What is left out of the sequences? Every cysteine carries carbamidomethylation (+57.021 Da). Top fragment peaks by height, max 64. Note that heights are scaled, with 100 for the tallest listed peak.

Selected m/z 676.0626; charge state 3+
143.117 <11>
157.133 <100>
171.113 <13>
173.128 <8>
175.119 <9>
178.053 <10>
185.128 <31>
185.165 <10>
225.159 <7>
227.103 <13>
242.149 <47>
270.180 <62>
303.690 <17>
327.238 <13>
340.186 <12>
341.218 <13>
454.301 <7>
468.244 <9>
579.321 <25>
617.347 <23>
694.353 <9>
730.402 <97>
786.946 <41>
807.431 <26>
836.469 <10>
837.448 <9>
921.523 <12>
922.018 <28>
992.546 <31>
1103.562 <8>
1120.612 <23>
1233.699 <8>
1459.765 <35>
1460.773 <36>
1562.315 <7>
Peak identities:
m/z 143.117: internal IG-CO
m/z 157.133: a(2)
m/z 171.113: internal IG
m/z 175.119: y(1)
m/z 185.128: b(2)
m/z 227.103: internal PE
m/z 242.149: b(3)
m/z 270.180: internal GLV
m/z 340.186: internal LPE
m/z 454.301: b(5)
m/z 468.244: internal PELQ
m/z 579.321: y(5)
m/z 617.347: y(11)++
m/z 694.353: y(6)
m/z 730.402: y(13)++
m/z 786.946: y(14)++
m/z 807.431: y(7)
m/z 836.469: y(15)++
m/z 921.523: y(17)++
m/z 992.546: y(9)
m/z 1120.612: y(10)
m/z 1233.699: y(11)
m/z 1459.765: y(13)
m/z 1460.773: y(13) iso1
ID: AIGLVLPELQGKLDGYALR (very strong, 99%)
PTMs: none | Calculated mass: 2025.1623 Da | Mass error: +1.8 ppm | Share of listed intensity explained: 84% | Bonds covered: 12 of 18 | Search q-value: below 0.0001 | Protein match: Glyceraldehyde-3-phosphate dehydrogenase (RAM_14220, A0A9R0NVE4) | Protein positions: 215-233 | Measured neutral mass: 2025.166 Da | Order not shown by the fragments: A1-I2, P7-E8, G11-K12, G15-L18

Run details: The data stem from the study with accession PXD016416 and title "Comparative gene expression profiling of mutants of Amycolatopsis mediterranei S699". Taxon: Amycolatopsis mediterranei S699. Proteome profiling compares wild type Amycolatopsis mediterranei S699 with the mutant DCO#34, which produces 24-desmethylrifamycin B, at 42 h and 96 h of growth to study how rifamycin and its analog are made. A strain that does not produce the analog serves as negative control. Cells lysed in SDS/DTT buffer with heat-freeze cycles and bead beating, acetone/TCA precipitation, trypsin digestion (in-solution or in-gel), nanoLC C18 reversed-phase with data-dependent MS/MS on an Orbitrap. Experimental condition: material: cells. Protein digestion was performed with trypsin. Spectra were acquired on Q Exactive.